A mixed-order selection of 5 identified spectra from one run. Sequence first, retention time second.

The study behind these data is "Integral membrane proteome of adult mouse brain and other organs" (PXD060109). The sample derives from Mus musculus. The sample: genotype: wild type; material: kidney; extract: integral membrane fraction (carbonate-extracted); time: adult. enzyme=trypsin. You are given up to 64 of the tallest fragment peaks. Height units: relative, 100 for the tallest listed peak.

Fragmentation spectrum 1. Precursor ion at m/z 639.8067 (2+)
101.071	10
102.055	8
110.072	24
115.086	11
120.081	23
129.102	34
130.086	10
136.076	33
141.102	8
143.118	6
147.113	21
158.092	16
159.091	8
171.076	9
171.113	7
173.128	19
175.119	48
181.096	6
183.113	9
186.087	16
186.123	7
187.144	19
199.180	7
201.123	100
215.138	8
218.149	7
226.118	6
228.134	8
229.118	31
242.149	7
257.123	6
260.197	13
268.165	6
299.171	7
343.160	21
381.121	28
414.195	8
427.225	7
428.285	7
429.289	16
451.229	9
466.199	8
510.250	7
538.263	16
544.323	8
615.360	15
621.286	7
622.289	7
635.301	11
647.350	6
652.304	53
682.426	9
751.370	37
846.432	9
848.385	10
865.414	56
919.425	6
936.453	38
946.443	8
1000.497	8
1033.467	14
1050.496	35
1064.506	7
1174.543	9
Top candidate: DLNANVNSFQ[Deamidated]R (prob. 98%)
Interpreted peaks: {"Imm-F": 120.08, "y1-NH3": 158.09, "y1": 175.12, "int. NA": 186.09, "a2": 201.12, "int. LN": 228.13, "b2": 229.12, "int. LNA": 299.17, "b3": 343.16, "b4": 414.20, "y3": 451.23, "y4": 538.26, "y5": 652.30, "y6": 751.37, "y7-NH3": 848.39, "y7": 865.41, "y8-NH3": 919.43, "y8": 936.45, "y9-NH3": 1033.47, "y9": 1050.50}
Retention time: 74.5 min

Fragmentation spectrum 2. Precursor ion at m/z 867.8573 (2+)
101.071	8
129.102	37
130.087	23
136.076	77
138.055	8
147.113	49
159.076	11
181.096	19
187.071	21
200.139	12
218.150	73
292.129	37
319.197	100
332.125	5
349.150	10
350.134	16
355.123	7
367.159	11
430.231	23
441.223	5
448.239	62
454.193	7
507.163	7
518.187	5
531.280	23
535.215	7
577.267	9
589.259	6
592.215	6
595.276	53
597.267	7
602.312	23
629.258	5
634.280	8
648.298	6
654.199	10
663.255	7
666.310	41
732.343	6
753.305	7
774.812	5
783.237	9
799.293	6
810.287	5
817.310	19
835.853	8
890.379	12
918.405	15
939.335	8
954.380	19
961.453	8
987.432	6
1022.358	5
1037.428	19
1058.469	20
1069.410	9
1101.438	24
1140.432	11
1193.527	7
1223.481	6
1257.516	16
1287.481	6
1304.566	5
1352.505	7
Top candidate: GEYQGVFHC[Trioxidation]AM[Oxidation]ETAK (prob. 90%)
Interpreted peaks: {"Imm-Q": 101.07, "y1-H2O": 129.10, "y1-NH3": 130.09, "Imm-Y": 136.08, "y1": 147.11, "a2": 159.08, "b2": 187.07, "y2-H2O": 200.14, "y2": 218.15, "int. YQ": 292.13, "y3": 319.20, "b3-H2O": 332.13, "int. YQG": 349.15, "b3": 350.13, "y4-H2O": 430.23, "int. GVFH": 441.22, "y4": 448.24, "int. FHC[Trioxidation]A": 507.16, "b5-NH3": 518.19, "y5-CH4SO": 531.28, "b5": 535.22, "y5-H2O": 577.27, "y5": 595.28, "y11-CH4SO^2+": 597.27, "y6-CH4SO": 602.31, "y11^2+": 629.26, "b6": 634.28, "y6-H2O": 648.30, "y6": 666.31, "y7-CH4SO": 753.31, "y13^2+": 774.81, "y7-H2O": 799.29, "y7": 817.31, "parent-CH4SO^2+": 835.85, "b8": 918.41, "y8": 954.38, "y9-CH4SO": 1037.43, "b9": 1069.41, "y9": 1101.44, "b10": 1140.43, "y11-CH4SO": 1193.53, "b11-CH4SO": 1223.48, "y11": 1257.52, "b11": 1287.48}
Retention time: 64.2 min

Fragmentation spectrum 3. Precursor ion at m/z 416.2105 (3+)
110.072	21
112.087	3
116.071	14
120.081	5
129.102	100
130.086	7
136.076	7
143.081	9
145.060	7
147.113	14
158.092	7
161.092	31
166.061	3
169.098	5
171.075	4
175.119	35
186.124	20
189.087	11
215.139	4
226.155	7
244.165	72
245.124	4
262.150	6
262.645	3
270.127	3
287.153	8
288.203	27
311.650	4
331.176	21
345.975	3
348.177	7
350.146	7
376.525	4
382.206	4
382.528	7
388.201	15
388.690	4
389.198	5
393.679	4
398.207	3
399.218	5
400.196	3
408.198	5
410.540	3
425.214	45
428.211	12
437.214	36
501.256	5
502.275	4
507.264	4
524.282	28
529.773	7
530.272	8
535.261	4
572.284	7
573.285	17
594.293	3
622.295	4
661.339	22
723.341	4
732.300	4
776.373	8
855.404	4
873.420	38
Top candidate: TSGKPDHVYSR (prob. 99%)
Interpreted peaks: {"Imm-H": 110.07, "Imm-R-NH3": 112.09, "Imm-Y": 136.08, "int. SG": 145.06, "y1-NH3": 158.09, "a2": 161.09, "b2-H2O": 171.08, "y1": 175.12, "int. GK": 186.12, "b2": 189.09, "int. KP": 226.16, "y2-NH3": 245.12, "y2": 262.15, "y4^2+": 262.65, "y5^2+": 331.18, "int. PDH": 350.15, "y10^3+": 382.53, "y6^2+": 388.69, "int. HVY": 400.20, "y3": 425.21, "y7-H2O^2+": 428.21, "y7^2+": 437.21, "y8^2+": 501.26, "y4": 524.28, "y9^2+": 529.77, "y9^2+ 13C": 530.27, "y10^2+": 573.29, "y5": 661.34, "b7": 723.34, "y6": 776.37, "y7-H2O": 855.40, "y7": 873.42}
Retention time: 20.4 min

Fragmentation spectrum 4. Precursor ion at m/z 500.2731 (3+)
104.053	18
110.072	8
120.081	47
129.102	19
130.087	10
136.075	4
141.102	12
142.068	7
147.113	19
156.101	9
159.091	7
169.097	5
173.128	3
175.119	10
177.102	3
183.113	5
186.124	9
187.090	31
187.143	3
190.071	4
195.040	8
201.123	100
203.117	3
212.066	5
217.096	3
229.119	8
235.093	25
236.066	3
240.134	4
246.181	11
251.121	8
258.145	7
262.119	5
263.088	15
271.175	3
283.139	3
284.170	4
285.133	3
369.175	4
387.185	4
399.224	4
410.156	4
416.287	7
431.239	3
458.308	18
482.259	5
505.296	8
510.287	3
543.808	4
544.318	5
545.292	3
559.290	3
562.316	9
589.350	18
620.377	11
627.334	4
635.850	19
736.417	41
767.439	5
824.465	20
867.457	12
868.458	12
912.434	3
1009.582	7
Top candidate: DIFNK[Carbamidomethyl]GFGFGLVK (prob. 90%)
Interpreted peaks: {"Imm-F": 120.08, "y1-H2O": 129.10, "y1-NH3": 130.09, "y1": 147.11, "a2": 201.12, "b2": 229.12, "y2": 246.18, "int. FN": 262.12, "y4": 416.29, "y9^2+": 505.30, "y10^2+": 562.32, "y6": 620.38, "y11-NH3^2+": 627.33, "y11^2+": 635.85, "y7": 767.44, "y8": 824.47, "y9": 1009.58}
Retention time: 121.1 min

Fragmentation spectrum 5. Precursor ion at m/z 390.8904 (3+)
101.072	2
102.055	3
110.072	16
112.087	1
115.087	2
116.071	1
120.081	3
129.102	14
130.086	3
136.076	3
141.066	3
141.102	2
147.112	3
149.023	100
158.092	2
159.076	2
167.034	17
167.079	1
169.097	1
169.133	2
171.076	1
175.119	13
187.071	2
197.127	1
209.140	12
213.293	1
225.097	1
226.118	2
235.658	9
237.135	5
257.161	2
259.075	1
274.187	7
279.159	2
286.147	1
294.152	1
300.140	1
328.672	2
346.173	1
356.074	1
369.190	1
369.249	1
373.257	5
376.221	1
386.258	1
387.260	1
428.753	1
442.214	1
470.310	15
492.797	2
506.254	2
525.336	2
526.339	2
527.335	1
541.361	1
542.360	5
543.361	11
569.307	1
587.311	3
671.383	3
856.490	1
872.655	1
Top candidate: ADKK[Carbamidomethyl]SNPVVR (prob. 85%)
Interpreted peaks: {"Imm-R-NH3": 112.09, "y1-NH3": 158.09, "a2": 159.08, "y1": 175.12, "b2": 187.07, "y4^2+": 235.66, "y2-NH3": 257.16, "y2": 274.19, "y3": 373.26, "y7^2+": 428.75, "y4": 470.31, "y8^2+": 492.80, "b5-H2O": 569.31, "b5": 587.31, "y6": 671.38, "y7": 856.49}
Retention time: 15.9 min